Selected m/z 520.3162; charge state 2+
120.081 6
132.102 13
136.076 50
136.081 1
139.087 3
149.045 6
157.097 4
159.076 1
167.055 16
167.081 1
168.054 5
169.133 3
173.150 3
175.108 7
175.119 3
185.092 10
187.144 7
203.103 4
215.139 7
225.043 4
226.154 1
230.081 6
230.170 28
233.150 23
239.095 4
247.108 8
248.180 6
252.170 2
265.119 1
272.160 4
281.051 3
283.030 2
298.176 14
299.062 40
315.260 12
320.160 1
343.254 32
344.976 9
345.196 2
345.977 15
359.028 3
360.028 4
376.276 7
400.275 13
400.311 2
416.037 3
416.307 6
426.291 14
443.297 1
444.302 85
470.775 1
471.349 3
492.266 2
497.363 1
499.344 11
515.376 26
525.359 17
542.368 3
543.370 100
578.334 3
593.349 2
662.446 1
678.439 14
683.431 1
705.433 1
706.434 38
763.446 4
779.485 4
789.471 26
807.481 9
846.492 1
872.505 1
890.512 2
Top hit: [+229.1629]-LTVYTTL
Confidence: 0.99
Modified residues: a TMT 6/10/11-plex tag on the N-terminus; Formula: C46[13C]4H83N8[15N]O14; Matched intensity: 69%; Bonds covered: 6 of 6; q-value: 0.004; From protein: Acid ceramidase (ASAH1, Q13510); Observed mass: 1038.618 Da; Peptide ends: one end was not made by the enzyme; Order taken from the database: none
Fragment annotation:
132.102 y1
233.150 y2
343.254 b1
444.302 b2
543.370 b3
706.434 b4
807.481 b5
215.139 y2-H2O
426.291 b2-H2O
525.359 b3-H2O
789.471 b5-H2O
890.512 b6-H2O
315.260 a1
416.307 a2
515.376 a3
678.439 a4
779.485 a5
175.108 internal-TT-CO
185.092 internal-TT-H2O
203.103 internal-TT
247.108 internal-YT-H2O
265.119 internal-YT
136.076 immonium Y
230.170 tag ion

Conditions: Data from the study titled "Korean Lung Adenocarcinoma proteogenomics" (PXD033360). Taxonomy: Homo sapiens. The sample: material: lung tissue; clinical group: never-smoker lung adenocarcinoma without EGFR or ALK alteration; extract: tryptic peptides, high-pH reversed-phase fraction, global proteome; fraction: 16. Protease for the digest: trypsin. Measured on Q Exactive (HCD).